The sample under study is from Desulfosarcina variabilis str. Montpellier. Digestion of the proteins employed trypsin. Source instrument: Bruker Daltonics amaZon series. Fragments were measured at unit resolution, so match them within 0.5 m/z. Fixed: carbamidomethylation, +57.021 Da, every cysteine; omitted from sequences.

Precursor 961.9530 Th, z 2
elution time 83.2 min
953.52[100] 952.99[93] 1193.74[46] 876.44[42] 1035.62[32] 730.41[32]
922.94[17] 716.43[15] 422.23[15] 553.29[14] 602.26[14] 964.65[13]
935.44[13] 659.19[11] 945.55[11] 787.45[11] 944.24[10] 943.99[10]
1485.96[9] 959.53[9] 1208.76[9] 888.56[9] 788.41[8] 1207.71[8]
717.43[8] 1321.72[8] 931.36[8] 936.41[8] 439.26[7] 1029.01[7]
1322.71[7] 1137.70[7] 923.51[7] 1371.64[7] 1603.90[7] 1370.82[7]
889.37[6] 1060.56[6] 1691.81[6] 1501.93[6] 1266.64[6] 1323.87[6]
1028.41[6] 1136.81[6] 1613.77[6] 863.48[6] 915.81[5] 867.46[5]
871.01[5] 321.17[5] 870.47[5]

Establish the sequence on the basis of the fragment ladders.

The neutral mass of the precursor (m/z 961.9530, 2+) is 1921.891 Da.

Start at 19.018 (water plus a proton) and follow the y series from the C-terminus:
y? 321.17: +302.15 = unidentified residues
y? 422.23: +101.06 = T
y? 553.29: +131.06 = M
y? 716.43: +163.14 = Y
y? 863.48: +147.05 = F
y? 964.65: +101.17 = T
y? 1035.62: +70.97 = A
y? 1136.81: +101.19 = T
y? 1193.74: +56.93 = G
y? 1321.72: +127.98 = a gap that could be K/Q, or A + G
y? 1613.77: +292.05 = a gap that could be E + Y
Last y ion to whole peptide (MH+): 309.13 = unidentified residues

Take a proton (1.007) as the start and read the b series from the N-terminus:
b? 439.26: +438.25 = unidentified residues
b? 602.26: +163.00 = Y
b? 659.19: +56.93 = G
b? 730.41: +71.22 = A
b? 787.45: +57.04 = G
b? 888.56: +101.11 = T
b? 959.53: +70.97 = A
b? 1060.56: +101.03 = T
b? 1207.71: +147.15 = F
b? 1370.82: +163.11 = Y
b? 1501.93: +131.11 = M

From b 439.26, y 1613.77 and the neutral mass: 129.12 = E

What the steps support is (309.13 Da)EYGAGTATFYMT(302.15 Da); they leave the rest open.

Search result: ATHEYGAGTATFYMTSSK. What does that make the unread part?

Gap 309.13 -> ATH (309.144)
Gap 302.15 -> SSK (302.159)
The peptide's calculated mass is 1921.852 Da.

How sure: 0.99
Fragment ions:
  952.99 precursor-H2O++
  1193.74 y11
  1035.62 y9
  730.41 b7
  716.43 y6
  422.23 y4
  553.29 y5
  602.26 b5
  964.65 y8
  659.19 b6
  787.45 b8
  959.53 b10
  888.56 b9
  1207.71 b12
  717.43 y6 13C
  1321.72 y13
  439.26 b4
  1322.71 y13 13C
  1371.64 b13 13C
  1370.82 b13
  1060.56 b11
  1501.93 b14
  1136.81 y10
  1613.77 y15
  863.48 y7
  321.17 y3
  870.47 b9-H2O